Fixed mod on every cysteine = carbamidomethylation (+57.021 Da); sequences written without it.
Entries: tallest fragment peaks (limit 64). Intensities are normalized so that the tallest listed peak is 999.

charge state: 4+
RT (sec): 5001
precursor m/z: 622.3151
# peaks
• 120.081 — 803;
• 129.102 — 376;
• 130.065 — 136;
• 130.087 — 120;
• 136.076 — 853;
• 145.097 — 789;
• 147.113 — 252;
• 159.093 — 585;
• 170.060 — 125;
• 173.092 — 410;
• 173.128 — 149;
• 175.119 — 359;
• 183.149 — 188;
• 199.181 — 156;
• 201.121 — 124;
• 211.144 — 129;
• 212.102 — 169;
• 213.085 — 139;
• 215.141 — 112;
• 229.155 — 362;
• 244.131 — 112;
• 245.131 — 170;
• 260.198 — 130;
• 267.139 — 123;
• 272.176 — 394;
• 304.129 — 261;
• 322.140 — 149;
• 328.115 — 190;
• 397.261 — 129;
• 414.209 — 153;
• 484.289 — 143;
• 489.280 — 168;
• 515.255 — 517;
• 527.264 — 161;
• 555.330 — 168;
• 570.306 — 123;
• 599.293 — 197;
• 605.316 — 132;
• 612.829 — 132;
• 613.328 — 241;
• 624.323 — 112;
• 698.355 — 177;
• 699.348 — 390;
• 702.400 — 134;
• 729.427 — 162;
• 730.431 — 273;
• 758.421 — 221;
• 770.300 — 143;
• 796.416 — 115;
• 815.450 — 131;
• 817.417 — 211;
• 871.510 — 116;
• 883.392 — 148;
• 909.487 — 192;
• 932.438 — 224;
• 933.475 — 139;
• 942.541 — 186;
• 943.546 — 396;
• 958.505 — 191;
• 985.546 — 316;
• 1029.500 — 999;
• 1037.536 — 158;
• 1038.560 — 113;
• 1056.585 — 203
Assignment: TAFIHEPLQYGTVPDDFASHLK
Reliability: 0.99
Could also be: none close
Mods: none
Elemental formula: C115H168N28O34
Monoisotopic mass: 2485.2278 Da
Precursor error: +1.4 ppm
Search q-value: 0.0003
From protein: Glycosyltransferase 2-like domain-containing protein (SEUCBS140593_006156, A0ABP0C3G2)
Protein positions: 521-542
Order not shown by the fragments: T1-A2, F3-H5, P7-L8, Y10-V13
Fragment ions:
ion	m/z
y1	147.113
y2	260.198
y3	397.261
y4	484.289
y5	555.330
y6	702.400
y7	817.417
y8	932.438
y9	1029.500
y9 2+	515.255
b2	173.092
b5	570.306
b6	699.348
b8	909.487
b9	1037.536
y1-H2O	129.102
y1-NH3	130.087
a2	145.097
internal PL-CO	183.149
internal PL	211.144
internal YGT-H2O	304.129
internal YGT	322.140
internal PDD	328.115
internal FIHE	527.264
F immonium	120.081
Y immonium	136.076

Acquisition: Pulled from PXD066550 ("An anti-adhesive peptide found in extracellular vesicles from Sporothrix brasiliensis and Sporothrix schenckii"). Source organism: Sporothrix sp. Cleavage enzyme: trypsin. Acquired on Orbitrap Exploris 480 with HCD.